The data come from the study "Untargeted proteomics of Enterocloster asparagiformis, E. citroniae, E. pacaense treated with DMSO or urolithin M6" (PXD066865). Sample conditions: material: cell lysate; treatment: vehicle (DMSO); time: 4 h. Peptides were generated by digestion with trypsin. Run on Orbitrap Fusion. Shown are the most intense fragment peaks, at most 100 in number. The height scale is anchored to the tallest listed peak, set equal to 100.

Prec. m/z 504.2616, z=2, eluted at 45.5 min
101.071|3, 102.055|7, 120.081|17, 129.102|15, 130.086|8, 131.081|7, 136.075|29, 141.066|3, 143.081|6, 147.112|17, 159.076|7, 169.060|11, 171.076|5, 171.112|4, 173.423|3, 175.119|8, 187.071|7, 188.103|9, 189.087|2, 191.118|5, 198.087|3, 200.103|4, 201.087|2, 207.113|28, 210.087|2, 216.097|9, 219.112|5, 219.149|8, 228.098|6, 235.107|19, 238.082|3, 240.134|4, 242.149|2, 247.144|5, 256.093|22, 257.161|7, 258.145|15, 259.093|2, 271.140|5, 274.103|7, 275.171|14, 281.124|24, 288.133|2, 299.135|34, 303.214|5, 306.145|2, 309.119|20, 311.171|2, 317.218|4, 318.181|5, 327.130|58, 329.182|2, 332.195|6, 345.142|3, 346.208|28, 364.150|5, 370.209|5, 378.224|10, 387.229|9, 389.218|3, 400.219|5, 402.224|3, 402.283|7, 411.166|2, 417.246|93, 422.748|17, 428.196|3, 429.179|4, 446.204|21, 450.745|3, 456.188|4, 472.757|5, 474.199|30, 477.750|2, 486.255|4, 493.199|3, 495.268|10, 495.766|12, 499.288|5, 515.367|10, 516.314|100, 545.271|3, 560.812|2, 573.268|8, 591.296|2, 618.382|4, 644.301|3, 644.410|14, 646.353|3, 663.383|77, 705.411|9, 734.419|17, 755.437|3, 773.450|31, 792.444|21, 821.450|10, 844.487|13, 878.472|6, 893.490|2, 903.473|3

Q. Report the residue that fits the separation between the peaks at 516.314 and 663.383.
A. For a gap of 147.069, the match is phenylalanine (F), with residue mass 147.068.

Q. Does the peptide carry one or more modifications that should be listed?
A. The answer is no.

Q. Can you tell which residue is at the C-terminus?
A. It is lysine (K).

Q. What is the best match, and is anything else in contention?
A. EGSAFVAAQK
Estimated confidence: almost certain, 99%
Close rivals: none

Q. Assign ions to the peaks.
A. 101.071 = Imm-Q, 102.055 = a1, 120.081 = Imm-F, 129.102 = y1-H2O, 130.086 = y1-NH3, 143.081 = int(AA), 147.112 = y1, 159.076 = a2, 169.060 = b2-H2O, 171.112 = int(VA), 187.071 = b2, 191.118 = int(AF-CO), 198.087 = int(GSA-H2O), 200.103 = int(AQ), 216.097 = int(GSA), 219.112 = int(AF), 219.149 = int(FV-CO), 242.149 = int(VAA), 247.144 = int(FV), 256.093 = b3-H2O, 257.161 = y2-H2O, 258.145 = y2-NH3, 271.140 = int(AAQ), 274.103 = b3, 275.171 = y2, 288.133 = int(SAF-H2O), 306.145 = int(SAF), 318.181 = int(AFV), 327.130 = b4-H2O, 329.182 = y3-NH3, 332.195 = y6²⁺, 345.142 = b4, 346.208 = y3, 370.209 = int(VAAQ), 389.218 = int(AFVA), 400.219 = y4-NH3, 402.224 = y8-H2O²⁺, 417.246 = y4, 474.199 = b5-H2O, 499.288 = y5-NH3, 516.314 = y5, 573.268 = b6-H2O, 644.301 = b7-H2O, 646.353 = y6-NH3, 663.383 = y6, 734.419 = y7, 821.450 = y8, 878.472 = y9
Probably co-isolated: YAEELVKR [z=2] - 175.119 = y1, 235.107 = b2, 303.214 = y2, 364.150 = b3, 402.283 = y3, 515.367 = y4, 644.410 = y5, 773.450 = y6, 844.487 = y7